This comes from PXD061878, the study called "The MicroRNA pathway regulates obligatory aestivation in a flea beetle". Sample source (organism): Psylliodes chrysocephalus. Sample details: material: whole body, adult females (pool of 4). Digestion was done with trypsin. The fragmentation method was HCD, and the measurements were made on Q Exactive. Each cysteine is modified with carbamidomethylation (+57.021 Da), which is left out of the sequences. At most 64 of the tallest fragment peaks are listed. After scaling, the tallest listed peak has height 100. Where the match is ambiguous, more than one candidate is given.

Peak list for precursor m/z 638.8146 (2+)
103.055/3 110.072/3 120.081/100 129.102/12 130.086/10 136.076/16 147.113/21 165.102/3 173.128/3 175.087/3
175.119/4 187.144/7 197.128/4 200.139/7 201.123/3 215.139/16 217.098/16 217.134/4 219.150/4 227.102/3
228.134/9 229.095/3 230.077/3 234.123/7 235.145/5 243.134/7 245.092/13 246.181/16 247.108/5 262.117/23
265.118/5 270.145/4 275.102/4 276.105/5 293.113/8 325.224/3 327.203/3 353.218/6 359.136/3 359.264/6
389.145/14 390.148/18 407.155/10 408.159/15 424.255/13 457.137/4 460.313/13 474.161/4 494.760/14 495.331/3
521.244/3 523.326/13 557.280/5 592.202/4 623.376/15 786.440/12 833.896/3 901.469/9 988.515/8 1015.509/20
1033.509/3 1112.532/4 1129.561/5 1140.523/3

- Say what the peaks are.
  y1 +K: 147.113
y2 +V: 246.181
y3 +I: 359.264
y4 +T: 460.313
y5 +Y: 623.376
y6 +Y: 786.440
y7 +D: 901.469
y8 +N: 1015.509
y9 +N: 1129.561
b2 +FN: 262.117
y1-H2O: 129.102
y1-NH3: 130.086
y9-NH3: 1112.532
b2-NH3: 245.092
b3-NH3: 359.136
b4-NH3: 474.161
a2: 234.123
int(TI-CO): 187.144
int(TI-H2O): 197.128
int(TI): 215.139
int(NN): 229.095
int(ND): 230.077
int(YT-H2O): 247.108
int(YT): 265.118
immonium F: 120.081
immonium Y: 136.076

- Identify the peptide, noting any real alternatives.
  FNNDYYTIVK
Assignment confidence: 0.99

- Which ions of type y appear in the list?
  y1, y2, y3, y4, y5, y6, y7, y8 and y9.

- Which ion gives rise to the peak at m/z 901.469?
  At m/z 901.469 the ion is y7, which denotes the last 7 residues (DYYTIVK), charge 1+.